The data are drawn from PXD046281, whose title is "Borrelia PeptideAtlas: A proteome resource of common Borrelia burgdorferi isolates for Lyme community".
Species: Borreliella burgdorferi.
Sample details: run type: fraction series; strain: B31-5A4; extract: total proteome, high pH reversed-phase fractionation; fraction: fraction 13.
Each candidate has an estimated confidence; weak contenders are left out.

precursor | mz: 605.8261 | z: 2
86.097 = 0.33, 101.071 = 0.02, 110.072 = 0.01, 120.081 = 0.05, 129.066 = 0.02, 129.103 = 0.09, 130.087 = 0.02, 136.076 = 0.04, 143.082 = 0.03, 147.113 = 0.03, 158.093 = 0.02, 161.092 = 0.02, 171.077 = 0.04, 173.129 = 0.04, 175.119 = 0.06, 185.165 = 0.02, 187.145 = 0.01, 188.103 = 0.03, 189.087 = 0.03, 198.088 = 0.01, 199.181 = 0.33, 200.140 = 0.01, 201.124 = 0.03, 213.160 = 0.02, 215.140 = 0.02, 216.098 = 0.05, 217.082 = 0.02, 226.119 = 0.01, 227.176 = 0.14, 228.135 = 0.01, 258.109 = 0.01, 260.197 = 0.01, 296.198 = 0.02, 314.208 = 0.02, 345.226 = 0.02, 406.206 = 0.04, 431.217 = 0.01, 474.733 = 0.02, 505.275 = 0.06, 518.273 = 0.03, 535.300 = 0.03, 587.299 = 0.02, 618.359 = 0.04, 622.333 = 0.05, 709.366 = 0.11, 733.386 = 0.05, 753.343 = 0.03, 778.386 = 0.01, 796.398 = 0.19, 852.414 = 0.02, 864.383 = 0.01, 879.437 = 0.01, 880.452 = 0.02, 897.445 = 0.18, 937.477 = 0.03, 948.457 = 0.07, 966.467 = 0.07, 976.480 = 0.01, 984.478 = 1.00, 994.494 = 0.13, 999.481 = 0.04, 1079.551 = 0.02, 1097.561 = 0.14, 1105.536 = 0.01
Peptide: ILSC(+57.02)KN(+0.98)YAIK
Estimated probability: 0.90
Modifications: carbamidomethylation on C4 and deamidation on N6 | Chemical formula: C54H91N13O16S | Precursor mass error: -4.2 ppm | Intensity explained: 61% | Cleavages seen: 5 of 9
Labelled peaks: imm. L/I = 86.097, y1-H2O = 129.103, y1-NH3 = 130.087, imm. Y = 136.076, y1 = 147.113, int LS-CO = 173.129, a2 = 199.181, int LS = 201.124, b2 = 227.176, y2 = 260.197, b3-H2O = 296.198, b3 = 314.208, y7 = 897.445, y8-H2O = 966.467, y8 = 984.478, y9-H2O = 1079.551, y9 = 1097.561